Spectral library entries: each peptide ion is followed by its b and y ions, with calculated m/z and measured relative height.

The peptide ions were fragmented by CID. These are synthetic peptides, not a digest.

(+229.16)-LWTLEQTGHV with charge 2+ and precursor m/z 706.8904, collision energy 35
255.1452 5 y2
312.1666 3 y3
343.2543 8 b1
413.2143 5 y4
529.3336 7 b2
535.7669 5 y9(2+)
541.2729 3 y5
630.3813 9 b3
648.3509 100 b9(2+)
670.3155 5 y6
743.4653 5 b4
783.3995 2 y7
872.5079 13 b5
884.4472 6 y8
1000.5665 14 b6
1070.5265 9 y9
1101.6141 10 b7
1158.6356 26 b8

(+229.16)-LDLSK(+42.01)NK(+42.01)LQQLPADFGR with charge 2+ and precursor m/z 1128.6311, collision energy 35
343.2543 9 b1
379.2088 68 y3
458.2812 53 b2
494.2358 6 y4
516.2671 2 y9(2+)
565.2729 2 y5
571.3653 14 b3
572.8091 3 y10(2+)
613.3713 2 b8(2+)
657.8619 5 y11(2+)
658.3973 13 b4
662.3256 100 y6
677.4006 2 b9(2+)
714.8834 4 y12(2+)
741.4299 4 b10(2+)
775.4097 38 y7
797.9719 6 b11(2+)
799.9361 3 y13(2+)
828.5028 23 b5
843.4521 3 y14(2+)
846.4983 2 b12(2+)
882.0168 2 b13(2+)
899.9941 3 y15(2+)
903.4683 20 y8
939.5303 37 b14(2+)
942.5458 35 b6
957.5076 4 y16(2+)
1013.0645 3 b15(2+)
1031.5269 34 y9
1041.5753 7 b16(2+)
1112.6512 32 b7
1144.6110 31 y10
1225.7354 54 b8
1314.7164 24 y11
1353.7939 47 b9
1428.7594 35 y12
1481.8525 64 b10
1594.9365 94 b11
1598.8649 19 y13
1685.8970 29 y14
1691.9894 2 b12
1763.0265 7 b13
1798.9810 48 y15
1878.0533 46 b14
1914.0079 18 y16

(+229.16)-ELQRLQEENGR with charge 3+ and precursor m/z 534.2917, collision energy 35
175.1190 6 y1
232.1404 4 y2
346.1833 31 y3
359.2128 20 b1
378.7319 37 b4(2+)
423.2092 2 y7(2+)
435.2740 6 b5(2+)
472.2969 31 b2
475.2259 39 y4
499.3032 28 b6(2+)
501.2598 7 y8(2+)
563.8245 57 b7(2+)
565.2891 7 y9(2+)
600.3555 19 b3
604.2686 31 y5
621.8311 59 y10(2+)
628.3458 78 b8(2+)
685.3673 46 b9(2+)
713.8781 100 b10(2+)
732.3271 26 y6
845.4112 26 y7

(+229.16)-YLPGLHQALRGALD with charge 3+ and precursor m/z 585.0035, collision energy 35
247.1288 4 y2
266.1479 4 y5(2+)
393.2336 4 b1
422.2378 1 y8(2+)
455.7710 37 b6(2+)
490.7672 58 y9(2+)
506.3176 21 b2
519.8004 82 b7(2+)
531.2885 30 y5
547.3093 21 y10(2+)
555.3189 42 b8(2+)
603.3704 1 b3
611.8609 7 b9(2+)
624.3464 7 y12(2+)
644.3726 21 y6
660.3918 25 b4
680.8884 4 y13(2+)
689.9115 7 b10(2+)
715.4097 67 y7
718.4222 9 b11(2+)
753.9407 90 b12(2+)
773.4759 100 b5
810.4828 31 b13(2+)
843.4683 58 y8
910.5348 6 b6
980.5272 7 y9

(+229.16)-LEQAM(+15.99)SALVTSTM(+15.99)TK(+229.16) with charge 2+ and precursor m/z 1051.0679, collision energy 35
472.2969 33 b2
671.3926 33 b4
812.4385 33 y5
913.4862 100 y6
976.4971 67 b7
1012.5546 67 y7
1089.5812 67 b8
1125.6387 67 y8
1188.6495 100 b9

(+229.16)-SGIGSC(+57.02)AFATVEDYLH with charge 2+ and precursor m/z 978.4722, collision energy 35
317.2022 4 b1
374.2237 7 b2
432.2242 29 y3
474.2271 2 y8(2+)
487.3078 23 b3
544.3292 7 b4
547.2511 20 y4
547.7613 9 y9(2+)
583.2798 8 y10(2+)
631.3613 54 b5
663.2952 3 y11(2+)
676.2937 26 y5
735.3219 3 y13(2+)
775.3621 20 y6
791.3919 21 b6
820.3747 14 y15(2+)
862.4290 81 b7
876.4098 29 y7
947.4469 100 y8
1009.4974 75 b8
1080.5345 84 b9
1094.5153 11 y9
1165.5524 7 y10
1181.5823 58 b10
1280.6506 43 b11
1325.5830 4 y11
1409.6932 33 b12
1412.6151 5 y12
1469.6366 12 y13
1524.7202 61 b13
1582.7206 3 y14
1639.7421 3 y15
1687.7834 40 b14
1800.8676 90 b15